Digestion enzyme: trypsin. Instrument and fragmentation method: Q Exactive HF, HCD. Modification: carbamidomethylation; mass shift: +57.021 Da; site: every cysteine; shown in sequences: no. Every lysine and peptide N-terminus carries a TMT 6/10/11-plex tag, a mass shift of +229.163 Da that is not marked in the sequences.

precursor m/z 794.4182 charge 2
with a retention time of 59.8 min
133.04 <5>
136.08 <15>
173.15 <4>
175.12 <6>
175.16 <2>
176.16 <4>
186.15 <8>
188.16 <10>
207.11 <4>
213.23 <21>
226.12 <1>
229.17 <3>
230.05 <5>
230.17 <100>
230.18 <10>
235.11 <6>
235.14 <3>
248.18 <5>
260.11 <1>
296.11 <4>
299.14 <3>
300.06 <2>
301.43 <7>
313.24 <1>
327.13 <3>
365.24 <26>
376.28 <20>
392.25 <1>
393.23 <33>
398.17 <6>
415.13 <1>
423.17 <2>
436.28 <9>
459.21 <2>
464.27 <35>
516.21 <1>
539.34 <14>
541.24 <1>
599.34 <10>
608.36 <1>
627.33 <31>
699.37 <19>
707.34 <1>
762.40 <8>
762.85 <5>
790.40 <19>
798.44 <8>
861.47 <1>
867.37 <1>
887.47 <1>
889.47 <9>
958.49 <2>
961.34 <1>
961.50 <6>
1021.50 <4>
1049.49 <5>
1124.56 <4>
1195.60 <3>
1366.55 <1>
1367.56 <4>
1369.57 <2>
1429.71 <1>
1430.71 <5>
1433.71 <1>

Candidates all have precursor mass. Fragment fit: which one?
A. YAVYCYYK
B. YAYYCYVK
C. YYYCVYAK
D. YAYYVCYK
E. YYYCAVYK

YAYYVCYK, listed as D. Count the b and y ions that match: 7 for A, 9 for B, 3 for C, 13 for D and 5 for E.

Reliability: 0.99
Assigned peaks: 230.17 whole tag, 464.27 b_2, 393.23 b_1, 627.33 b_3, 365.24 a_1, 376.28 y_1, 699.37 y_3, 790.40 b_4, 136.08 imm Y, 539.34 y_2, 599.34 a_3, 436.28 a_2, 889.47 b_5, 762.40 a_4, 798.44 y_4, 961.50 y_5, 398.17 AYY internal, 235.11 AY internal, 133.04 imm C(cam), 1049.49 b_6, 207.11 AY-CO internal, 1021.50 a_6, 1124.56 y_6, 299.14 YY-CO internal, 327.13 YY internal, 1195.60 y_7, 423.17 YVC internal, 861.47 a_5, 260.11 VC internal